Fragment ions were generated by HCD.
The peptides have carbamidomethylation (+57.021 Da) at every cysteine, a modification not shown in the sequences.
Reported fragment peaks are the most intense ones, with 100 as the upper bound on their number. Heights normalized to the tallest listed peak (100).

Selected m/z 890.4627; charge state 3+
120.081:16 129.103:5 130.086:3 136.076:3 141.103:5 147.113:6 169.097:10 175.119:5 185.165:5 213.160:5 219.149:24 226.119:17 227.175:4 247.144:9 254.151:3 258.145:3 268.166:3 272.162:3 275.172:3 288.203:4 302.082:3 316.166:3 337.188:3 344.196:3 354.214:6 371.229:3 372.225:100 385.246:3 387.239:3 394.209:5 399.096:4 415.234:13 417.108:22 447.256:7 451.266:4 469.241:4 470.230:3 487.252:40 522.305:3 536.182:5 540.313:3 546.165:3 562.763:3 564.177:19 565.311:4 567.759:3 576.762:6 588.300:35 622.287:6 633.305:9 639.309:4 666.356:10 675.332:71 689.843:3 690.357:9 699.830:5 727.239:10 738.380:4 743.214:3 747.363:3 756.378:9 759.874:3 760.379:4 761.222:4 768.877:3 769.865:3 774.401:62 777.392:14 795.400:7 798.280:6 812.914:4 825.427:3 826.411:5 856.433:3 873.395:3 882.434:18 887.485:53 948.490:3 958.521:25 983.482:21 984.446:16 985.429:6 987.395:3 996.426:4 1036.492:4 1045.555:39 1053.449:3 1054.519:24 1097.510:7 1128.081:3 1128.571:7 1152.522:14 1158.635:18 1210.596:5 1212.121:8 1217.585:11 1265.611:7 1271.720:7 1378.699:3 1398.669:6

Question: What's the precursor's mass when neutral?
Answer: 2668.366 Da, obtained as 3 × (m/z − 1.00728).

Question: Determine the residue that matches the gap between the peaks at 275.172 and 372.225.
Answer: The distance between the peaks is 97.053, which fits the residue mass of proline (P), 97.053.

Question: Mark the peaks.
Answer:
372.225 → y3+
675.332 → y6+
774.401 → y7+
887.485 → y8+
487.252 → y4+
1045.555 → y10+
588.300 → y5+
958.521 → y9+
219.149 → a2+
1158.635 → y11+
226.119 → internal-PQ
120.081 → immonium F
415.234 → b4+
169.097 → internal-PA
247.144 → b2+
756.378 → b15++
1212.121 → y24++
1271.720 → y12+
354.214 → y3-H2O+
147.113 → y1+
185.165 → internal-VI-CO
141.103 → internal-PA-CO
394.209 → internal-PAPGA
699.830 → b14++
213.160 → internal-VI
129.103 → y1-H2O+
812.914 → b16++
227.175 → internal-IL
469.241 → y4-H2O+
522.305 → internal-PAPGAK
948.490 → b19++
130.086 → y1-NH3+
385.246 → internal-ILSA
387.239 → a4+
470.230 → y4-NH3+
275.172 → y2+
258.145 → y2-NH3+
272.162 → internal-LSA
371.229 → internal-SAIV
747.363 → b15-H2O++
254.151 → internal-LSA-H2O
344.196 → b3+
856.433 → b17++
268.166 → internal-VPA
1128.081 → y22++

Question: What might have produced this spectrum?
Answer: FVPAPGAKDEDDGVILSAIVSTDPQK
How sure: 99%

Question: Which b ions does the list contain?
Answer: b2, b3, b4, b14, b15, b16, b17 and b19.

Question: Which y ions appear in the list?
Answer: y1, y2, y3, y4, y5, y6, y7, y8, y9, y10, y11, y12, y22 and y24.

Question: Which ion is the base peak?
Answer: mz=372.225; ion=y3+; description=the last 3 residues (PQK), charge 1+